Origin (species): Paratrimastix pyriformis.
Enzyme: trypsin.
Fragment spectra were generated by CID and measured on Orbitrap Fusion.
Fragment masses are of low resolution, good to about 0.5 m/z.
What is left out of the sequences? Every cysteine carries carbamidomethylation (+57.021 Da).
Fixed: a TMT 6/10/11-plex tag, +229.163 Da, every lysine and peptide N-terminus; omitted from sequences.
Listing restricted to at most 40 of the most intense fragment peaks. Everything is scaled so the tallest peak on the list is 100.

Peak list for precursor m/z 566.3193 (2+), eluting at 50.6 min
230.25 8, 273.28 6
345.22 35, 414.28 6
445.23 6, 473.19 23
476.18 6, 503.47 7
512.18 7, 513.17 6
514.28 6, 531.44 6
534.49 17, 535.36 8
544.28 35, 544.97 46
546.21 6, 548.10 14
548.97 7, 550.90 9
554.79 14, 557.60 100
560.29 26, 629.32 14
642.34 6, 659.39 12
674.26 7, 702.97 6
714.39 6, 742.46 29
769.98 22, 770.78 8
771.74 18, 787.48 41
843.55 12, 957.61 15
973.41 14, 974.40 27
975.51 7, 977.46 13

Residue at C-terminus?
R = arginine.

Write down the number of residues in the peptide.
8 residues.

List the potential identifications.
DQVGLTNR
Assignment confidence: 99%

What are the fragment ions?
{"precursor-H2O^2+": 557.60, "y(7)": 787.48, "b(1)": 345.22, "a(3)": 544.28, "b(5)": 742.46, "y(5)": 560.29, "b(2)": 473.19, "b(7)": 957.61, "b(4)": 629.32, "y(6)": 659.39, "b(6)": 843.55, "a(2)": 445.23, "a(5)": 714.39, "y(6)-NH3": 642.34}

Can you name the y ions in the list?
y5, y6 and y7.